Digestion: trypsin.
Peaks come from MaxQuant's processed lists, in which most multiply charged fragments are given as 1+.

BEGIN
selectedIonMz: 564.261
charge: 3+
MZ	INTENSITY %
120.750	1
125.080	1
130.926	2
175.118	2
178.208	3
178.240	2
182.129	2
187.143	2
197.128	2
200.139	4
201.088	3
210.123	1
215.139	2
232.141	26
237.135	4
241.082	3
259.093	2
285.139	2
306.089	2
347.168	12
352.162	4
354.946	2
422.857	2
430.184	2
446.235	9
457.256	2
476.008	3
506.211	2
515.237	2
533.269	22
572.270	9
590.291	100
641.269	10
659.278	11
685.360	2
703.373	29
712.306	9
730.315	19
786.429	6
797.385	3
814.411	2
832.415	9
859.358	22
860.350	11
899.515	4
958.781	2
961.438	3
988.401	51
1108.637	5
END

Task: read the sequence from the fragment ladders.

The uncharged mass of the precursor at m/z 564.261 (3+) is 1689.761 Da.

y ladder, starting at 19.018 for water plus a proton, read from the C-terminus:
y1 175.118: +156.100 = R
y2 232.141: +57.023 = G
y3 347.168: +115.027 = D
y4 446.235: +99.067 = V
y5 533.269: +87.034 = S
y6 590.291: +57.022 = G
y7 703.373: +113.082 = L/I
y8 832.415: +129.042 = E
Going from the last y ion to the whole peptide (MH+): 858.35 = a gap of unknown composition

b ions read from the N-terminal end; the starting point is a proton (1.007):
b2 237.135: +236.128 = possibly H + V (order not shown)
b3 352.162: +115.027 = D
b 659.278: +307.116 = possibly C(+57.02) + F (order not shown)
b 730.315: +71.037 = A
b 859.358: +129.043 = E
b 988.401: +129.043 = E

These singly charged ions give only part of the sequence: [gap 236.128]D[gap 307.116]AEELGSVDGR. L = Leu or Ile.

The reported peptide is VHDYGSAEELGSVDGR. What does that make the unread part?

The gap of 236.128 is VH, calculated 236.127.
The gap of 307.116 is YGS, calculated 307.117.
The whole peptide comes to 1689.759 Da, against 1689.761 measured.

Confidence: secure, 99%
Peak labels: 175.118 -> y_1; 232.141 -> y_2; 347.168 -> y_3; 446.235 -> y_4; 533.269 -> y_5; 590.291 -> y_6; 703.373 -> y_7; 832.415 -> y_8; 237.135 -> b_2; 352.162 -> b_3; 659.278 -> b_6; 730.315 -> b_7; 859.358 -> b_8; 430.184 -> b_8^2; 988.401 -> b_9; 685.360 -> y_7-18; 814.411 -> y_8-18; 641.269 -> b_6-18; 712.306 -> b_7-18; 201.088 -> internal AE; 241.082 -> internal EE-18; 259.093 -> internal EE